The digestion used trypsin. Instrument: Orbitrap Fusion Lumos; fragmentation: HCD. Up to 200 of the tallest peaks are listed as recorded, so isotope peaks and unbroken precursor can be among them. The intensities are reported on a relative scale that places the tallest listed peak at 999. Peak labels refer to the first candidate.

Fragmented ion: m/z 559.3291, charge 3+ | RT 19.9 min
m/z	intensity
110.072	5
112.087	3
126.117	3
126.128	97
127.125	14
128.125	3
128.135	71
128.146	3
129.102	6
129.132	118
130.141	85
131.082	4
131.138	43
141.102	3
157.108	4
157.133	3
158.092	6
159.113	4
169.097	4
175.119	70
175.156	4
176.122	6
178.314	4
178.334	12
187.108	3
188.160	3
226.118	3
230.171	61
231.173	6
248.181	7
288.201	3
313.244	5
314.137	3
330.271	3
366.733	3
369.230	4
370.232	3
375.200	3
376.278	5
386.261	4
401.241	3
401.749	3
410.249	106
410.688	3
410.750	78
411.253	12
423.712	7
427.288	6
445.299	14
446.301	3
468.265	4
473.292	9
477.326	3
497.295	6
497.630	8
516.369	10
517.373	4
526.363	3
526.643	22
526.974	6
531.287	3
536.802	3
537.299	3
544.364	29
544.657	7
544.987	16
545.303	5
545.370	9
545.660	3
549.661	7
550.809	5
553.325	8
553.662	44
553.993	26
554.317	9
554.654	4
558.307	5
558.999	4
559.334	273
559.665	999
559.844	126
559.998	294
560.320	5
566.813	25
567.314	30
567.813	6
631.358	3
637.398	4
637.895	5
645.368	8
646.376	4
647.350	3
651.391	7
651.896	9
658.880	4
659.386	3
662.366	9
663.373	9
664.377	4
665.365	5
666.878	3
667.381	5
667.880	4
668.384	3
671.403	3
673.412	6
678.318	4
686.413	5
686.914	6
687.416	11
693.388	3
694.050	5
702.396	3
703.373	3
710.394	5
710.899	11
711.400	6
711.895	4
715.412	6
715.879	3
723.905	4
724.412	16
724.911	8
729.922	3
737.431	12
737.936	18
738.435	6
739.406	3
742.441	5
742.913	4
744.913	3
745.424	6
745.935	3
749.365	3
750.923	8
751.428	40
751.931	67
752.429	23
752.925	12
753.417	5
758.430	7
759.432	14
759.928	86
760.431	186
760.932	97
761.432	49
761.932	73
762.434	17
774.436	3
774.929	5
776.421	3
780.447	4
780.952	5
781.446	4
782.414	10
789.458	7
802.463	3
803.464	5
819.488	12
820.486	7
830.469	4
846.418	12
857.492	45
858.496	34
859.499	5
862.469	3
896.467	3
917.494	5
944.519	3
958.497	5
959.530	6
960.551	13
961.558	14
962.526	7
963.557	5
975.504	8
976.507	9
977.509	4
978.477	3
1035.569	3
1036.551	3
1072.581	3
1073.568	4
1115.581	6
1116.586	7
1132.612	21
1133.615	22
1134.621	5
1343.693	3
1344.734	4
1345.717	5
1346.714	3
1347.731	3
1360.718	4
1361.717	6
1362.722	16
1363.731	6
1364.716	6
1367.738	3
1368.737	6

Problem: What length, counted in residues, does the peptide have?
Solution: Peptide length = 11 residues.

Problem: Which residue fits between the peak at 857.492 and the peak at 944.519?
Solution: A difference of 87.027 is observed; it matches serine (S), residue mass 87.032.

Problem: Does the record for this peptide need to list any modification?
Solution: Yes, the peptide has a TMT 6/10/11-plex tag on K3 and a TMT 6/10/11-plex tag on K8.

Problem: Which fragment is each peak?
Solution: 175.119 y1 +R, 375.200 y3 +AE, 366.733 y4^2+ +K[+229.1629], 819.488 y5 +S, 410.249 y5^2+, 1035.569 y7 +TD, 1132.612 y8 +P, 566.813 y8^2+, 497.295 y9^3+ +K[+229.1629], 187.108 b2 +VS, 544.364 b3 +K[+229.1629], 857.492 b6 +PTD, 944.519 b7 +S, 651.391 b8^2+ +K[+229.1629], 686.914 b9^2+ +A, 751.428 b10^2+ +E, 157.108 y1-H2O, 158.092 y1-NH3, 802.463 y5-NH3, 401.241 y5-H2O^2+, 917.494 y6-NH3, 1115.581 y8-NH3, 780.447 y10-NH3^2+, 169.097 b2-H2O, 526.363 b3-H2O, 742.913 b10-NH3^2+, 159.113 a2, 516.369 a3, 553.325 precursor-H2O^3+, 553.662 precursor-NH3^3+, 314.137 internal PTD, 560.320 internal DSK[+229.1629], 631.358 internal DSK[+229.1629]A, 112.087 imm(R-NH3), 230.171 intact tag, 126.117 tag reporter, 126.128 tag reporter, 127.125 tag reporter, 128.125 tag reporter, 128.135 tag reporter, 129.132 tag reporter, 130.141 tag reporter, 131.138 tag reporter, 176.122 y1 isotope, 231.173 intact tag isotope, 410.750 y5^2+ isotope, 411.253 y5^2+ 2nd isotope, 497.630 y9^3+ isotope, 517.373 a3 isotope, 553.993 precursor-NH3^3+ isotope, 567.314 y8^2+ isotope, 567.813 y8^2+ 2nd isotope, 651.896 b8^2+ isotope, 751.931 b10^2+ isotope, 752.429 b10^2+ 2nd isotope, 752.925 b10^2+ 3rd isotope, 780.952 y10-NH3^2+ isotope, 820.486 y5 isotope, 858.496 b6 isotope, 859.499 b6 2nd isotope, 1116.586 y8-NH3 isotope, 1133.615 y8 isotope, 1134.621 y8 2nd isotope

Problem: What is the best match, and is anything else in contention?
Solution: VSK[+229.1629]PTDSK[+229.1629]AER, probability 0.95